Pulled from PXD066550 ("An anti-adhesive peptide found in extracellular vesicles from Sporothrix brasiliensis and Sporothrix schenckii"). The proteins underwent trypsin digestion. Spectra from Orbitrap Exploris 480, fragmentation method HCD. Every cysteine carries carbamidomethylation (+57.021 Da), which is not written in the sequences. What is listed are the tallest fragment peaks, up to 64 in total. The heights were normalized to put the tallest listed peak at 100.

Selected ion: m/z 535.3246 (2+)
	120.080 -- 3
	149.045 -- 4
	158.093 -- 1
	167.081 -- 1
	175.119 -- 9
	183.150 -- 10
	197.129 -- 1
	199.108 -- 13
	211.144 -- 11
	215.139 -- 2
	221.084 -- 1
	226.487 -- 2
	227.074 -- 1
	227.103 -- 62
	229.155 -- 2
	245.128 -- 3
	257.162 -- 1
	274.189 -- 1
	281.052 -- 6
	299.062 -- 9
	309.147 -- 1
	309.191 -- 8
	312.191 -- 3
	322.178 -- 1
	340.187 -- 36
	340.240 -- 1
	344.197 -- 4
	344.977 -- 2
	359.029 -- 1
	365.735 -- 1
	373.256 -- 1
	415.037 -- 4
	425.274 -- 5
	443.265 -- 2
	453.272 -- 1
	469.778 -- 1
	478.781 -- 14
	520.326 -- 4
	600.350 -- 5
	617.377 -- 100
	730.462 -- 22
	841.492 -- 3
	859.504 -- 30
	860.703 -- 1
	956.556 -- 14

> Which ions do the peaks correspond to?
120.08 [imm F], 158.09 [y1-NH3], 175.12 [y1], 183.15 [a2], 199.11 [int(PE-CO)], 211.14 [b2], 227.10 [int(PE)], 245.13 [int(PF)], 257.16 [y2-NH3], 274.19 [y2], 309.19 [y5^2], 312.19 [a3], 322.18 [b3-H2O], 340.19 [b3], 344.20 [int(PFV)], 365.74 [y6^2], 373.26 [y3], 425.27 [a4], 443.27 [int(PFVV)], 453.27 [b4], 469.78 [y8-H2O^2], 478.78 [y8^2], 520.33 [y4], 600.35 [y5-NH3], 617.38 [y5], 730.46 [y6], 841.49 [y7-H2O], 859.50 [y7], 956.56 [y8]

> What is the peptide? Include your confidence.
LPEIPFVVR, probability 99%

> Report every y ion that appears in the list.
y1, y2, y3, y4, y5, y6, y7 and y8.

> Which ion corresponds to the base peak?
The identity of the m/z 617.377 peak is y5: the last 5 residues (PFVVR), charge 1+.